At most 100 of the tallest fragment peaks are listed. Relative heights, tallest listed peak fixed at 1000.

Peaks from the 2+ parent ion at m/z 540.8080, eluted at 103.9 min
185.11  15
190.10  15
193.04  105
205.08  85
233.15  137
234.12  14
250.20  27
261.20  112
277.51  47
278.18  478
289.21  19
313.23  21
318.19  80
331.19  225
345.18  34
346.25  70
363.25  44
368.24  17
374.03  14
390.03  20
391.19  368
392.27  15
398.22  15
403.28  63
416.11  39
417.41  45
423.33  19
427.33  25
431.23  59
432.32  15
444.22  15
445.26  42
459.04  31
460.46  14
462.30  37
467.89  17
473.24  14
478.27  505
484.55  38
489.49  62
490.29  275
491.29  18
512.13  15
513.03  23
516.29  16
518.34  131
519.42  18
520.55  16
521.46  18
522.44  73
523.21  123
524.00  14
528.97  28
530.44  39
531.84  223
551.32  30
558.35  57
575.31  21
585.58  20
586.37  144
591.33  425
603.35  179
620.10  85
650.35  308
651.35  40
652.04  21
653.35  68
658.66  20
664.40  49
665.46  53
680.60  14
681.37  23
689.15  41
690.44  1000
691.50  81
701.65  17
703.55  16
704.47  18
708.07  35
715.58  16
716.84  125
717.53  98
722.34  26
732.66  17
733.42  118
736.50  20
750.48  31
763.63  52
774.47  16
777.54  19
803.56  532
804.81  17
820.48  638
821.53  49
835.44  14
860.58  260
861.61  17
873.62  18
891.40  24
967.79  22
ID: (cam)-YGIVLFPSK
Estimated probability: 0.65
Close rivals: something unlisted (confidence 0.35)
Ions assigned: 193.04 -> a1+, 250.20 -> a2+, 278.18 -> b2+, 313.23 -> y3-H2O+, 331.19 -> y3+, 363.25 -> a3+, 391.19 -> b3+, 392.27 -> b3+ 13C, 462.30 -> a4+, 478.27 -> y4+, 490.29 -> b4+, 491.29 -> b4+ 13C, 531.84 -> p-H2O++, 591.33 -> y5+, 603.35 -> b5+, 690.44 -> y6+, 691.50 -> y6+ 13C, 750.48 -> b6+, 803.56 -> y7+, 860.58 -> y8+, 861.61 -> y8+ 13C

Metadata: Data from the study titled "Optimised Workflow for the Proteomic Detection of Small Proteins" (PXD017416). The sample derives from Bacillus subtilis subsp. subtilis str. 168. Recorded for this sample: strain: 168 trp+; material: cells; extract: Lys-C digest; method: LTQ Orbitrap Elite, CID. The peptide ions were fragmented by CID. Fragments were measured at unit resolution, so match them within 0.5 m/z.